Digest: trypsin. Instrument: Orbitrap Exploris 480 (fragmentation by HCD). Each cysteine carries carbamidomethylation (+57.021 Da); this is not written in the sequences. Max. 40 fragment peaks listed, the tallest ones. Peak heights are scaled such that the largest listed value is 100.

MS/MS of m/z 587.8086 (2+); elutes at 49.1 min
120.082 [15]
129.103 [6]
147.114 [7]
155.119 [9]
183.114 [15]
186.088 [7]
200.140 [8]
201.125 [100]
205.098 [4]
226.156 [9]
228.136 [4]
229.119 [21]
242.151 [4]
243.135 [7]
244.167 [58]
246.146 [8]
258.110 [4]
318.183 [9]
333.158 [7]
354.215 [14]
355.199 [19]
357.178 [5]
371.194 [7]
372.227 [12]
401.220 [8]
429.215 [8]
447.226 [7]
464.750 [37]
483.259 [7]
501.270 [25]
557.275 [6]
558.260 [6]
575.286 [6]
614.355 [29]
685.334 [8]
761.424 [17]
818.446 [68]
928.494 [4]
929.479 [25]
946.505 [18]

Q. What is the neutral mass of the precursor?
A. Using (m/z − 1.00728) × 2, the mass is 1173.603 Da.

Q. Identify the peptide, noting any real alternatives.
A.
* N[Deamidated]LQGFLEQPK	98%

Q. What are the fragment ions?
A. 120.082 -> imm(F), 129.103 -> y1-18, 147.114 -> y1, 186.088 -> internal QG, 201.125 -> a2, 205.098 -> internal GF, 226.156 -> y2-18, 229.119 -> b2, 242.151 -> internal LQ, 243.135 -> internal LE, 244.167 -> y2, 258.110 -> internal EQ, 318.183 -> internal GFL, 333.158 -> internal QGF, 354.215 -> y3-18, 355.199 -> y3-17, 357.178 -> b3, 371.194 -> internal LEQ, 372.227 -> y3, 447.226 -> internal GFLE, 464.750 -> y8-18(2+), 483.259 -> y4-18, 501.270 -> y4, 614.355 -> y5, 761.424 -> y6, 818.446 -> y7, 928.494 -> y8-18, 929.479 -> y8-17, 946.505 -> y8